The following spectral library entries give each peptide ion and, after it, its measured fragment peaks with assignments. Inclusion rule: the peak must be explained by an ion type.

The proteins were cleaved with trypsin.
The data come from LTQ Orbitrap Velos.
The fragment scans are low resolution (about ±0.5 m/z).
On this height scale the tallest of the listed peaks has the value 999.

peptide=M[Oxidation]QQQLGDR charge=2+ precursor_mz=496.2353
(175.1 62) = y(1)
(259.1 45) = b(2)-NH3
(276.1 97) = b(2)
(290.2 44) = y(2)
(347.2 310) = y(3)
(404.3 74) = b(3)
(460.3 219) = y(4)
(461.3 80) = y(4) isotope
(487.0 999) = prec-H2O 2+
(532.3 77) = b(4)
(571.3 26) = y(5)-NH3
(588.3 213) = y(5)
(589.3 61) = y(5) isotope
(628.3 29) = b(5)-NH3
(645.4 101) = b(5)
(646.4 30) = b(5) isotope
(699.4 42) = y(6)-NH3
(716.4 284) = y(6)
(717.4 108) = y(6) isotope
(817.4 33) = b(7)
(844.4 30) = y(7)
Confidence: 90%

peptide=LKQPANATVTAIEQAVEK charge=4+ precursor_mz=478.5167
(276.1 70) = y(2)
(352.3 124) = b(3)-H2O or y(6) 2+
(375.2 121) = y(3)
(376.2 38) = y(3) isotope
(408.8 272) = y(7) 2+
(446.5 395) = y(4)
(447.4 63) = y(4) isotope
(462.3 115) = b(9) 2+
(503.9 95) = b(10)-H2O 2+
(513.0 258) = b(10) 2+
(539.5 468) = b(11)-H2O 2+
(548.5 999) = b(11) 2+
(574.3 327) = y(5)
(575.3 102) = y(5) isotope
(595.9 106) = b(12)-H2O 2+
(605.0 258) = b(12) 2+
(669.5 87) = b(13) 2+
(703.3 534) = y(6)
(704.3 172) = y(6) isotope
(769.1 123) = b(15) 2+
(816.4 34) = y(7)
Confidence: 99%

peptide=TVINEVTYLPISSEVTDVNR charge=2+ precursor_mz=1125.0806
(604.4 49) = y(5)
(638.4 41) = b(6)-H2O
(656.4 32) = b(6)
(703.4 36) = y(6)
(739.5 22) = b(7)-H2O
(832.5 23) = y(7)
(919.5 58) = y(8)
(920.5 145) = b(8)
(921.5 70) = b(8) isotope
(1005.6 22) = a(9)
(1006.5 124) = y(9)
(1007.5 62) = y(9) isotope
(1015.6 233) = b(9)-H2O
(1033.6 216) = b(9)
(1034.6 124) = b(9) isotope
(1198.6 22) = y(11)-H2O
(1216.6 999) = y(11)
(1217.6 584) = y(11) isotope
(1243.7 29) = b(11)
(1244.7 25) = b(11) isotope
(1329.7 483) = y(12)
(1492.7 83) = y(13)
(1493.9 70) = y(13) isotope
(1593.8 141) = y(14)
(1594.8 103) = y(14) isotope
(1645.8 23) = b(15)
(1692.9 29) = y(15)
(1693.9 19) = y(15) isotope
(1961.1 18) = b(18)
Confidence: 99%

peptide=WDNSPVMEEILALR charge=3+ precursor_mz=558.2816
(175.2 65) = y(1)
(288.2 386) = y(2)
(359.3 999) = y(3)
(360.2 176) = y(3) isotope
(422.5 85) = y(7) 2+
(472.4 949) = y(4)
(473.4 185) = y(4) isotope
(480.4 108) = b(8) 2+
(485.2 54) = b(4)-H2O
(503.3 73) = b(4)
(545.0 379) = b(9) 2+
(585.4 351) = y(5)
(586.4 127) = y(5) isotope
(600.3 51) = b(5)
(601.4 761) = b(10) 2+
(658.0 992) = b(11) 2+
(686.5 62) = y(12) 2+
(693.5 641) = b(12) 2+
(699.3 235) = b(6)
(700.4 72) = b(6) isotope
(714.5 174) = y(6)
(750.0 217) = b(13) 2+
(813.4 48) = b(7)-NH3
(830.4 108) = b(7)
(831.3 55) = b(7) isotope
(843.5 85) = y(7)
(959.5 53) = b(8)
(1088.4 265) = b(9)
(1089.5 140) = b(9) isotope
(1201.5 162) = b(10)
(1202.4 108) = b(10) isotope
Confidence: 99%